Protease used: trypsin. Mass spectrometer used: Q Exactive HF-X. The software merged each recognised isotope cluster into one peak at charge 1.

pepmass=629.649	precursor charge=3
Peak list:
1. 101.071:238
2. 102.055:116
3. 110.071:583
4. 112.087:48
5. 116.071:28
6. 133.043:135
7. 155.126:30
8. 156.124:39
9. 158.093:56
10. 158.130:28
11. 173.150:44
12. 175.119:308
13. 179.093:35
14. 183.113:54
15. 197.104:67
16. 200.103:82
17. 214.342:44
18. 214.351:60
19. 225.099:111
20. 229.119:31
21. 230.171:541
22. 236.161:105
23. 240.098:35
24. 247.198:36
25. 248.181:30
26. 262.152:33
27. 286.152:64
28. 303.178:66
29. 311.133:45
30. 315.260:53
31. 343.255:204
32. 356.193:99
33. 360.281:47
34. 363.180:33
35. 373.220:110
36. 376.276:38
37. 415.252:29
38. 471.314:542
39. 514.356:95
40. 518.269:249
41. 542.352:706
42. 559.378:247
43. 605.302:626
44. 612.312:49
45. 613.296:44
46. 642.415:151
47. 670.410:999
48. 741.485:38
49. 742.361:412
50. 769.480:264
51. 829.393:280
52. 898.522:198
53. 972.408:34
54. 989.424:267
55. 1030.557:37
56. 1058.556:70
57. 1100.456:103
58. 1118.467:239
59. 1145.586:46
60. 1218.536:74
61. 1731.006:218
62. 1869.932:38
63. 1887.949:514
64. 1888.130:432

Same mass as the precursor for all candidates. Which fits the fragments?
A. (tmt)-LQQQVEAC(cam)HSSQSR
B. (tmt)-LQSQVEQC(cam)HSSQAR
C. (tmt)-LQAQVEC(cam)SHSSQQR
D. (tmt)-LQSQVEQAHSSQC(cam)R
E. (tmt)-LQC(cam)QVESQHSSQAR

Option C: (tmt)-LQAQVEC(cam)SHSSQQR. Compare the matched b and y ions: 4 for A, 3 for B, 16 for C, 3 for D and 3 for E.

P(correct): 0.99
Assignments: y1 at 175.12, y2 at 303.18, y4 at 518.27, y5 at 605.30, y6 at 742.36, y7 at 829.39, y8 at 989.42, y9 at 1118.47, b1 at 343.26, b2 at 471.31, b3 at 542.35, b4 at 670.41, b5 at 769.48, b6 at 898.52, b7 at 1058.56, b8 at 1145.59, y1-NH3 at 158.09, y2-NH3 at 286.15, y9-H2O at 1100.46, a1 at 315.26, a3 at 514.36, a4 at 642.42, a5 at 741.49, a7 at 1030.56, internal-SH-CO at 197.10, internal-QA at 200.10, internal-SH at 225.10, internal-VE at 229.12, imm(Q) at 101.07, imm(E) at 102.06, imm(H) at 110.07, imm(R-NH3) at 112.09, imm(C(cam)) at 133.04, tag ion at 230.17